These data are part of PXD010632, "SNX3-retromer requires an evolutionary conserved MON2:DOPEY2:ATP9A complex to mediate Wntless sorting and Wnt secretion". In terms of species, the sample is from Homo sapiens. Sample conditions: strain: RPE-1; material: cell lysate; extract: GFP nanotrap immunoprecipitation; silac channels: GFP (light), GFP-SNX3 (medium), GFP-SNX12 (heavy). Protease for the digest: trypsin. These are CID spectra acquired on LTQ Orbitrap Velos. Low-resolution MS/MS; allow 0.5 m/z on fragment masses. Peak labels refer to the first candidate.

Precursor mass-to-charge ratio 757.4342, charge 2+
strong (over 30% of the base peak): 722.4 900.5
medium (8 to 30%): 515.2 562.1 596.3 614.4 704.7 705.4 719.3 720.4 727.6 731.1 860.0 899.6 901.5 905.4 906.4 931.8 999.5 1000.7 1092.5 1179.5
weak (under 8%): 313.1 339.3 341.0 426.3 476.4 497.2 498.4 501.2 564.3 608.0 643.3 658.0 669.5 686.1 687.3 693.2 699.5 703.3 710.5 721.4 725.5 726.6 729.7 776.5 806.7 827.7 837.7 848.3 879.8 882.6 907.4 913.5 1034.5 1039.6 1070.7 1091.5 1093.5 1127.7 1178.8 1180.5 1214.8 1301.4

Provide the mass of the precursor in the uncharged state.
1512.854 Da. Working: subtract the proton mass 1.00728 from the m/z, then multiply by 2.

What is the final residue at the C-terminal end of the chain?
K, lysine.

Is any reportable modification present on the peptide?
Yes. On the peptide: a heavy SILAC label on K12 and a heavy SILAC label on K15.

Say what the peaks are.
339.3 → y3
900.5 → y8
999.5 → y9
1070.7 → y10
1127.7 → y11
1214.8 → y12
608.0 → y12++
515.2 → b6
614.4 → b7
1039.6 → b11
882.6 → y8-H2O
426.3 → b5-H2O
497.2 → b6-H2O
596.3 → b7-H2O
901.5 → y8 M+1

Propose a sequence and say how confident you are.
- DLASGAVPTNLK[Label:13C(6)15N(2)]PSK[Label:13C(6)15N(2)] [high, 99%]

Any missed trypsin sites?
No missed cleavages.